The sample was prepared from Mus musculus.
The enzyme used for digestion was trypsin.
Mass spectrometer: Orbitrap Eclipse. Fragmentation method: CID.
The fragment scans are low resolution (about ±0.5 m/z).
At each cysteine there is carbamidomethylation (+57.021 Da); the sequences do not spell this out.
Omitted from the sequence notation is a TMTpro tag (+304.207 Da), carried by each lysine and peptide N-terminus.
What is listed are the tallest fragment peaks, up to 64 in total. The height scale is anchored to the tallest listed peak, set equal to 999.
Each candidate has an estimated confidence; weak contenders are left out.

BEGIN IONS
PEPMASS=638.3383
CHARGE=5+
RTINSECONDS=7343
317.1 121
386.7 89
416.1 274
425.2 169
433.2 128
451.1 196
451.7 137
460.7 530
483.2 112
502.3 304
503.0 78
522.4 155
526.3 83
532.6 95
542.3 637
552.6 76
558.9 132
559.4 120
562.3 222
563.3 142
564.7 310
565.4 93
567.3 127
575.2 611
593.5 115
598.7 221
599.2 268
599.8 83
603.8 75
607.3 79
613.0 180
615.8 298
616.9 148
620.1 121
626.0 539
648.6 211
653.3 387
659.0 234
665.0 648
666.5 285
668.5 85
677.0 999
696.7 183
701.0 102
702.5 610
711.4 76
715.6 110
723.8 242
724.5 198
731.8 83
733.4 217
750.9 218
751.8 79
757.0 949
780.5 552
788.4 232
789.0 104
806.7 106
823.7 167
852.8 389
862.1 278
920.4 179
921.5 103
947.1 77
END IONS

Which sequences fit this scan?
QEASEAYLVGLFEDTNLCAIHAK 99%

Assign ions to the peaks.
433.2 (b1 or y1-H2O) | 451.1 (y1) | 502.3 (y6++) | 522.4 (y2) | 562.3 (b2) | 575.2 (y12+++) | 665.0 (y15+++) | 702.5 (y16+++ or b4-H2O) | 733.4 (b11++) | 757.0 (y17+++) | 780.5 (y18+++) | 788.4 (y11++) | 852.8 (y20+++) | 862.1 (y12++) | 920.4 (b6) | 921.5 (b6 isotope) | 947.1 (y14++)